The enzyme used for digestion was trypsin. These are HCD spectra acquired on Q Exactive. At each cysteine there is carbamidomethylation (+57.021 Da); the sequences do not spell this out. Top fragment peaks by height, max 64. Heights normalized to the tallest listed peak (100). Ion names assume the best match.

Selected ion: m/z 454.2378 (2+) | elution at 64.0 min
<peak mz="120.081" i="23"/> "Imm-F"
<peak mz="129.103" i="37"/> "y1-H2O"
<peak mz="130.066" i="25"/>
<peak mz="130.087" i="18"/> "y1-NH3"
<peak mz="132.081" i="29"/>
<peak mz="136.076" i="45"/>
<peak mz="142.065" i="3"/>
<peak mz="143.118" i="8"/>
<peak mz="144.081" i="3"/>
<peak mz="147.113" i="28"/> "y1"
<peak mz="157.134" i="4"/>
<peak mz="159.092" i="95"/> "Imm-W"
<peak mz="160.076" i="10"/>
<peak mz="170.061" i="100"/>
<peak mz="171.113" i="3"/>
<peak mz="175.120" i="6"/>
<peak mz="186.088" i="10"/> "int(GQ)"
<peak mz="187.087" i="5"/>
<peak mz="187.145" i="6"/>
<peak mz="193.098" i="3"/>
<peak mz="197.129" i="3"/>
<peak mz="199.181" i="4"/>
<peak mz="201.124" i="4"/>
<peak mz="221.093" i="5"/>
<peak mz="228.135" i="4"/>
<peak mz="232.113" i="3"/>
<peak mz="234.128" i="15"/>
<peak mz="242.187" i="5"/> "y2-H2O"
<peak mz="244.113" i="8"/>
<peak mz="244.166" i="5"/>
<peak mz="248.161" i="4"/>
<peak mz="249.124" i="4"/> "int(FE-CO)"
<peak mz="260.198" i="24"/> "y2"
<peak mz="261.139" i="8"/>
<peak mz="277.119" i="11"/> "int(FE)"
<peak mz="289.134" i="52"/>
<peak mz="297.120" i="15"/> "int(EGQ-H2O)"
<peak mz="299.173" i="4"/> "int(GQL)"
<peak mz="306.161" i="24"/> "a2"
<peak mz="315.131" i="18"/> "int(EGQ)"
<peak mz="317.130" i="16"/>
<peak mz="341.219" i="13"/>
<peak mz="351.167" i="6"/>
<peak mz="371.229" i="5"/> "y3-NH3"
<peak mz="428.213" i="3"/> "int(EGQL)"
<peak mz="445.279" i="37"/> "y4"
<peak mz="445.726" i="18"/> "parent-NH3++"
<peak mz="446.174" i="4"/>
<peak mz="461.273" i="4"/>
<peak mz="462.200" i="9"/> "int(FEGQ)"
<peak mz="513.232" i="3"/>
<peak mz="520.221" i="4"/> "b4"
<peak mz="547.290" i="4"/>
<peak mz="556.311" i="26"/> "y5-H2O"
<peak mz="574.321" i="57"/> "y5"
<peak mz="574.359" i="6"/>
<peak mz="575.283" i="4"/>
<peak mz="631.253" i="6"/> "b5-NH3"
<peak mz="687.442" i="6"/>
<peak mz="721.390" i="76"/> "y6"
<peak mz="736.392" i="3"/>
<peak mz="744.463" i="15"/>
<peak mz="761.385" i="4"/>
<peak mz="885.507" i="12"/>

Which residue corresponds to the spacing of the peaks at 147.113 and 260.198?
The spacing comes out at 113.085. That corresponds to leucine or isoleucine (L/I), residue mass 113.084.

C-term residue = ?
K = lysine.

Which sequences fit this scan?
WFEGQLK (99%)

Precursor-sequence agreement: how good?
A theoretical m/z of 454.2373 puts the error at +1.2 ppm.